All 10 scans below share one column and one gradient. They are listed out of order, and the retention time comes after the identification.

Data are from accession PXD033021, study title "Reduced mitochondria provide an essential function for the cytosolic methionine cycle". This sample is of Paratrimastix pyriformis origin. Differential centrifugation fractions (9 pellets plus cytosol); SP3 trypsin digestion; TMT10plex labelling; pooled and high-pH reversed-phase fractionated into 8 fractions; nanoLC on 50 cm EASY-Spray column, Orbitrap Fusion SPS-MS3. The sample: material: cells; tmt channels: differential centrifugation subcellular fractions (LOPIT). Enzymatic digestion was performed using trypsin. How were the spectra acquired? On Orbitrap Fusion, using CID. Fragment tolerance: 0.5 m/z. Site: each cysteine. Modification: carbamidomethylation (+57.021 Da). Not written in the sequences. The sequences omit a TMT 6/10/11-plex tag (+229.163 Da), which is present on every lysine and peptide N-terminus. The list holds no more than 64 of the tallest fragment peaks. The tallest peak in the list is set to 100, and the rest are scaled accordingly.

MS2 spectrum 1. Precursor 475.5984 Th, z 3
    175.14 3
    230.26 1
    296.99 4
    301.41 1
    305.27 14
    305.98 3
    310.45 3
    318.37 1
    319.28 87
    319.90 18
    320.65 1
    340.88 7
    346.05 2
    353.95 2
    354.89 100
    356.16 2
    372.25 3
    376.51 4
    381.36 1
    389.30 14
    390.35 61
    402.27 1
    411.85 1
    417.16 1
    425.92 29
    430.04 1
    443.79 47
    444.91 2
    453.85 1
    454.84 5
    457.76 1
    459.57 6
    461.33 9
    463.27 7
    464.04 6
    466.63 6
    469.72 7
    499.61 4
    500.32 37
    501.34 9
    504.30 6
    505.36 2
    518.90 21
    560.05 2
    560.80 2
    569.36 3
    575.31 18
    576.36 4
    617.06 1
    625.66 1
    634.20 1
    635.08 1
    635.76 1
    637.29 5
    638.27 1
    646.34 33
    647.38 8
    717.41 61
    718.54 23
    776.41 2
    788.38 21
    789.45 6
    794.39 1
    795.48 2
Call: AAQHAAAADTLR - 99%
What each peak is: 354.89 b5++, 319.28 b4++, 390.35 b6++, 717.41 y7, 500.32 b3, 646.34 y6, 425.92 b7++, 718.54 y7 isotope, 788.38 y8, 518.90 b9++, 575.31 y5, 389.30 y3, 461.33 b8++, 501.34 b3 isotope, 647.38 y6 isotope, 463.27 y9++, 504.30 y4, 789.45 y8 isotope, 637.29 b4, 576.36 y5 isotope, 569.36 b10++, 175.14 y1, 505.36 y4 isotope, 638.27 b4 isotope
tR = 37.2 min

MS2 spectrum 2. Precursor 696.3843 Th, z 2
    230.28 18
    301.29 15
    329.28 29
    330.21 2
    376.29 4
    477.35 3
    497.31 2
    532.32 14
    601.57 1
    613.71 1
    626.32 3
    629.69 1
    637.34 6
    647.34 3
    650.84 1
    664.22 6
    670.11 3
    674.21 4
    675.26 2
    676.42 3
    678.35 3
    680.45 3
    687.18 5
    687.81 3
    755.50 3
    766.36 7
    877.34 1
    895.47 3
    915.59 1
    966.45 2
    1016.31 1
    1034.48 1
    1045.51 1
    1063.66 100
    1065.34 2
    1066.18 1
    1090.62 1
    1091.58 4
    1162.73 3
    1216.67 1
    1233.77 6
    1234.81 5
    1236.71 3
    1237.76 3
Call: VPAEECTK - 99%
What each peak is: 1063.66 y7, 329.28 b1, 301.29 a1, 532.32 y7++, 766.36 y4, 637.34 y3, 376.29 y1, 895.47 y5, 626.32 b4, 477.35 y2, 755.50 b5, 966.45 y6, 497.31 b3, 1045.51 y7-H2O
tR = 58.5 min

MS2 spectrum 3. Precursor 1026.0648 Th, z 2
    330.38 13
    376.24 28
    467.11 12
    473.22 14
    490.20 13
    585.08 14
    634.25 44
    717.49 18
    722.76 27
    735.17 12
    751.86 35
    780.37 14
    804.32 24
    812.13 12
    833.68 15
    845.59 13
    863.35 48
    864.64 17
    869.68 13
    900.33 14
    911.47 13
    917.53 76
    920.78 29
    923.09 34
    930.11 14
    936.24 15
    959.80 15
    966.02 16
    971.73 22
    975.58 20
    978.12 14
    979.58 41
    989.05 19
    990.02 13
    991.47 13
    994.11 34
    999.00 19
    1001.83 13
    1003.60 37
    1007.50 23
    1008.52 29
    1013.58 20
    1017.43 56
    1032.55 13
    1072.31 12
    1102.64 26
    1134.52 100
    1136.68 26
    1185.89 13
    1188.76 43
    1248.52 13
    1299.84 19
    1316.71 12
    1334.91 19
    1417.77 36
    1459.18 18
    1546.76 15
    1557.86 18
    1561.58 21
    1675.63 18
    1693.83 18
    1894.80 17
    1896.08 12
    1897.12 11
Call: QFETQGVDLSNINK - 99%
What each peak is: 1134.52 b8, 917.53 y6, 1017.43 parent-H2O++, 863.35 b5, 634.25 b3, 1188.76 y9, 1417.77 y11, 376.24 y1, 804.32 y5, 1561.58 b12, 1693.83 y13, 1675.63 b13, 717.49 y4, 1546.76 y12, 473.22 y2-NH3, 1032.55 y7, 490.20 y2, 330.38 a1, 845.59 b5-H2O, 991.47 a7, 735.17 b4, 1316.71 y10
tR = 104.2 min

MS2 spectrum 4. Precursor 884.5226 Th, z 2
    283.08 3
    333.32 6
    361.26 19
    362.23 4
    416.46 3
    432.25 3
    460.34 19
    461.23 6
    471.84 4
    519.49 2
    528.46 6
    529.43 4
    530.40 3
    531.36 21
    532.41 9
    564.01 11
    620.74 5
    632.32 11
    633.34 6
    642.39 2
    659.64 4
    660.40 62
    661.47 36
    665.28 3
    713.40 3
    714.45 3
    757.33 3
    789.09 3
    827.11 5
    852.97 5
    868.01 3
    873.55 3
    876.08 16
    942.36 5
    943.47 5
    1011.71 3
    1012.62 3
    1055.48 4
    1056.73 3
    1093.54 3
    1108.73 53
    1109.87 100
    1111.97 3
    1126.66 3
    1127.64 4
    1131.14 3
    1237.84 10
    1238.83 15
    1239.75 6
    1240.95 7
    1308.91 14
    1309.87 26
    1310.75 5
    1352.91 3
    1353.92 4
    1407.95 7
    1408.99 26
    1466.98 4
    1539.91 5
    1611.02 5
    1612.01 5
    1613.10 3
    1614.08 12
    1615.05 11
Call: MVAEPGQIAIILAGR - 99%
What each peak is: 660.40 b4, 1108.73 y11, 531.36 b3, 460.34 b2, 361.26 b1, 1308.91 y13, 632.32 a4, 1237.84 y12, 532.41 b3 isotope, 1407.95 y14, 461.23 b2 isotope, 1239.75 b10, 333.32 a1, 362.23 b1 isotope, 529.43 y5, 1055.48 b8, 432.25 a2, 1126.66 b9, 416.46 y4, 1011.71 y10, 1352.91 b11, 757.33 b5
tR = 136.9 min

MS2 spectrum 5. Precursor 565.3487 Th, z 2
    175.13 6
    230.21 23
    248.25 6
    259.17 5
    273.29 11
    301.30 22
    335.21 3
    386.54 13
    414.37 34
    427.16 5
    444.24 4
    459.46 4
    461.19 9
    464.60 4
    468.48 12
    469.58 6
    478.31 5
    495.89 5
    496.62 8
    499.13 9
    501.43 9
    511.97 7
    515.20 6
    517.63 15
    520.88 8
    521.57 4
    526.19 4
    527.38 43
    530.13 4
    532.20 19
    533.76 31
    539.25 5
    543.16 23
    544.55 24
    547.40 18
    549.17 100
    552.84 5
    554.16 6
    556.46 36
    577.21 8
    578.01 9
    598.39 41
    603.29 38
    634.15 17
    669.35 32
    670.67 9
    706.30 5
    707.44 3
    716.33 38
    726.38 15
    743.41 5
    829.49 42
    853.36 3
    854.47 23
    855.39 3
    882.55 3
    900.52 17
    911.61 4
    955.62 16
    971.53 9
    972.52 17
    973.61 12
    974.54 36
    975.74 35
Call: ALLAAGQTR - 99%
What each peak is: 527.38 b3, 829.49 y8, 598.39 b4, 716.33 y7, 603.29 y6, 556.46 parent-H2O++, 414.37 b2, 669.35 b5, 854.47 b7, 301.30 b1, 532.20 y5, 955.62 b8, 726.38 b6, 273.29 a1, 461.19 y4, 175.13 y1, 515.20 y5-NH3, 259.17 y2-NH3, 444.24 y4-NH3, 855.39 b7 isotope
tR = 64.1 min

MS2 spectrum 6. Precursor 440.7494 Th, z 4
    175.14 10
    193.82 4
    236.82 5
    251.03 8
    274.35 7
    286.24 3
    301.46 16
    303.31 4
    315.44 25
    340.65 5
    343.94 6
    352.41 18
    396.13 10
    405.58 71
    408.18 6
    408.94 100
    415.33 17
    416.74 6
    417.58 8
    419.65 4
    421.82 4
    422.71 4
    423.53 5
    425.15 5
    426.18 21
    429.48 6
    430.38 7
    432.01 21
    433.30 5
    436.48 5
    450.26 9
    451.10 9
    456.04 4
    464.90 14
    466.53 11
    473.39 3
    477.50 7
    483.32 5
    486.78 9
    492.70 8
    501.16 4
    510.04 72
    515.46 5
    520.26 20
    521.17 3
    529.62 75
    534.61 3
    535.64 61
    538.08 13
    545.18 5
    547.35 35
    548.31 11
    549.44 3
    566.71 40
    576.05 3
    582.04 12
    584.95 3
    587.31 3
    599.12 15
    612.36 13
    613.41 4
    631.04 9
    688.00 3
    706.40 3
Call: RNEISVERPFQR - 99%
What each peak is: 529.62 b7++ or b11+++, 510.04 y8++, 405.58 b8+++, 566.71 y9++, 547.35 y4, 315.44 b3++, 520.26 b7-H2O++, 352.41 y5++, 464.90 b6++, 612.36 b3-NH3, 466.53 y7++, 548.31 y4 isotope, 175.14 y1, 486.78 b10+++, 450.26 y3, 631.04 y10++, 251.03 b2++, 416.74 y6++, 483.32 b2-NH3, 303.31 y2, 613.41 b3-NH3 isotope, 688.00 y11++
tR = 52.4 min

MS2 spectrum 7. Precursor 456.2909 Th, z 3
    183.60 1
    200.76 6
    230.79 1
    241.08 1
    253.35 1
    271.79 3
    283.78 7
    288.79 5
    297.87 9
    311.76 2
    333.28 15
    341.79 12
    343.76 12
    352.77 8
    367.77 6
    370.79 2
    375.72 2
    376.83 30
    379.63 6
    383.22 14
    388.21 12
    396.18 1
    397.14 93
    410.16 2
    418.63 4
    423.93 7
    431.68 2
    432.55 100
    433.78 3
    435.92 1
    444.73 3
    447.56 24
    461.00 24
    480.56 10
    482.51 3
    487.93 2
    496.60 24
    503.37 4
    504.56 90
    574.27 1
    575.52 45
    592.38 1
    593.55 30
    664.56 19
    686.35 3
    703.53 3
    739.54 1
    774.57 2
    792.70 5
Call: HIIAQAGAK - 99%
What each peak is: 432.55 b6++, 397.14 b5++, 504.56 y3, 575.52 y4, 593.55 b3, 461.00 b7++, 496.60 b8++, 447.56 y2, 664.56 b4, 388.21 y6++ or b5-H2O++, 480.56 b2, 792.70 b5, 703.53 y5, 444.73 y7++
tR = 50.6 min

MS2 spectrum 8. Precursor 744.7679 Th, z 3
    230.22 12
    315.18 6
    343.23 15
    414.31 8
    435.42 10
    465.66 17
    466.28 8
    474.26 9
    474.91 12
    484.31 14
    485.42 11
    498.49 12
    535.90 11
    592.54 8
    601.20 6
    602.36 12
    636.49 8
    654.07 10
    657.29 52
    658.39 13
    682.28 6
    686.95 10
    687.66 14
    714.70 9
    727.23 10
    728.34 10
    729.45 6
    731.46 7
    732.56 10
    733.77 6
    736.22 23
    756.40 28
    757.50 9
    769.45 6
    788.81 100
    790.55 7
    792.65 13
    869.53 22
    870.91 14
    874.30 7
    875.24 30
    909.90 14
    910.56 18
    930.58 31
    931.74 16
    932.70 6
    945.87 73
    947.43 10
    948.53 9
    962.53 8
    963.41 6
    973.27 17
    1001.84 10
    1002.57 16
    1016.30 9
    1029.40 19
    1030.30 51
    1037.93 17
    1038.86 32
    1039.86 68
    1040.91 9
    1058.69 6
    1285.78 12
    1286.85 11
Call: IAAGDVLCGAGAPPIRPVLR - 99%
What each peak is: 788.81 y15++, 945.87 y19++, 657.29 b5, 930.58 y8-NH3, 875.24 b16++, 756.40 b6, 869.53 b7, 1029.40 b8 or b19++, 973.27 b18++, 931.74 y8-NH3 isotope, 343.23 b1, 484.31 y4, 909.90 y18++, 658.39 b5 isotope, 602.36 y12++, 1285.78 b12, 1286.85 b12 isotope, 435.42 b7++, 474.26 y8++, 757.50 b6 isotope, 414.31 b2, 466.28 y4-H2O, 731.46 b14-H2O++, 874.30 y17++, 315.18 a1, 682.28 y13++
tR = 111.8 min

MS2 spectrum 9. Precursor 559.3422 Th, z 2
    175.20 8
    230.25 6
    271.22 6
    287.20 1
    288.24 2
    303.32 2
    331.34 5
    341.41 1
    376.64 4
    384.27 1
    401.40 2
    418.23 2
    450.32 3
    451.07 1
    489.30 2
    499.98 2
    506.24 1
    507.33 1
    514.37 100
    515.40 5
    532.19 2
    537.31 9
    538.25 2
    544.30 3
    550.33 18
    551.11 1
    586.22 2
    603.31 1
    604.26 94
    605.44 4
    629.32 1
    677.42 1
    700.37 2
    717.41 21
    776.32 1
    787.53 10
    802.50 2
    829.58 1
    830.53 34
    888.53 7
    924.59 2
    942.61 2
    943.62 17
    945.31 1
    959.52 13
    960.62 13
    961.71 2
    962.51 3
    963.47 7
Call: TSADLIIR - 99%
What each peak is: 514.37 y4, 604.26 b4, 830.53 b6, 717.41 b5, 550.33 parent-H2O++, 943.62 b7, 787.53 y7, 175.20 y1, 271.22 y2-NH3, 331.34 b1, 515.40 y4 isotope, 605.44 b4 isotope, 489.30 b3, 303.32 a1, 418.23 b2, 288.24 y2
tR = 79.2 min

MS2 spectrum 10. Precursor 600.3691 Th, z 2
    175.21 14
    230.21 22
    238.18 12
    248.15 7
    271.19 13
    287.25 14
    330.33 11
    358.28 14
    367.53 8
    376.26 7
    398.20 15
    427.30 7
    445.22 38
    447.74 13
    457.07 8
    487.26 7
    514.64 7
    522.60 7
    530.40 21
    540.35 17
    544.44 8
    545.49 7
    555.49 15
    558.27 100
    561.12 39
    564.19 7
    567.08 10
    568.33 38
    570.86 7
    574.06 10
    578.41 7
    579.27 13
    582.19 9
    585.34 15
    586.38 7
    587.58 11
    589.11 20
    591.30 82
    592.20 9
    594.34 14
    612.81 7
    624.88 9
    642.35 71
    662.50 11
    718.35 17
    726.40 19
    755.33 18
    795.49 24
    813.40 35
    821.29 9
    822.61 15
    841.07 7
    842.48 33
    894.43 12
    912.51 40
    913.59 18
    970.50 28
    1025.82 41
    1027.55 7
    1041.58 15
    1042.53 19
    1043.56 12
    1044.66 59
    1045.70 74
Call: GASIPASVLR - 99%
What each peak is: 558.27 b4, 591.30 parent-H2O++, 642.35 y6, 912.51 b8, 445.22 b3, 813.40 b7, 842.48 y8, 795.49 b7-H2O, 530.40 a4, 726.40 b6, 755.33 y7, 540.35 b4-H2O, 175.21 y1, 358.28 b2, 287.25 b1, 271.19 y2-NH3, 894.43 b8-H2O, 330.33 a2, 427.30 b3-H2O
tR = 81.8 min